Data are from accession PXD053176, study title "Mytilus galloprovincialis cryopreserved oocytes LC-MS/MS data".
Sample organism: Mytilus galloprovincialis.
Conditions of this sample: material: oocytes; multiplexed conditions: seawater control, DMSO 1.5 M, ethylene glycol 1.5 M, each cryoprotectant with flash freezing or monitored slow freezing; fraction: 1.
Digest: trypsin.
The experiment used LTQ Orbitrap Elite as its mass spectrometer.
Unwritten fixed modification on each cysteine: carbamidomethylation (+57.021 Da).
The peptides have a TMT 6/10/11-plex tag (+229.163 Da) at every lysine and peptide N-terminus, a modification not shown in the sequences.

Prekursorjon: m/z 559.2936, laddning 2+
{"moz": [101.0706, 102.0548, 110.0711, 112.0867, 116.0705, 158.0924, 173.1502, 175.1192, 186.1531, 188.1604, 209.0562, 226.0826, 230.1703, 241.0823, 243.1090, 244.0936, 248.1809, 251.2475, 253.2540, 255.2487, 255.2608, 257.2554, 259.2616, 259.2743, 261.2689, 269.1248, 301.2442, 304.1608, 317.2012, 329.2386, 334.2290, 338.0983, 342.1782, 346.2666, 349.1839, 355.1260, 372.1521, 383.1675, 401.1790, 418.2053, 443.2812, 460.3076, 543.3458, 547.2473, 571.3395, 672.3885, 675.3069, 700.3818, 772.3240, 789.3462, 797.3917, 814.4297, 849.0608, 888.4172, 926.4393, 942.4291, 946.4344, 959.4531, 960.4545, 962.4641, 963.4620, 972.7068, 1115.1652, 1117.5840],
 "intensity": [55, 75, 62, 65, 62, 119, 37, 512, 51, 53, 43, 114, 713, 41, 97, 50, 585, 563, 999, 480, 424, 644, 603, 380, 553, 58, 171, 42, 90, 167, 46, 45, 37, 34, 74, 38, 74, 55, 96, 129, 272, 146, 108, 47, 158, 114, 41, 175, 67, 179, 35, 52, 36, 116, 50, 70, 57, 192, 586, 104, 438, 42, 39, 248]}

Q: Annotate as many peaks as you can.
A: 175.1192 [y1 +R], 304.1608 [y2 +E], 418.2053 [y3 +N], 547.2473 [y4 +E], 675.3069 [y5 +Q], 789.3462 [y6 +N], 329.2386 [b1 +V], 443.2812 [b2 +N], 571.3395 [b3 +Q], 700.3818 [b4 +E], 814.4297 [b5 +N], 158.0924 [y1-NH3], 401.1790 [y3-NH3], 772.3240 [y6-NH3], 797.3917 [b5-NH3], 926.4393 [b6-NH3], 301.2442 [a1], 543.3458 [a3], 672.3885 [a4], 1117.5840 [p], 372.1521 [internal-NQE], 101.0706 [immonium Q], 102.0548 [immonium E], 112.0867 [immonium R-NH3], 230.1703 [tag ion]

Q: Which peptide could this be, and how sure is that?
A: VNQENER
Reliability: fairly high
Other possibilities: VNQEQDR, very low
More than one peptide fits the precursor and some of the fragments.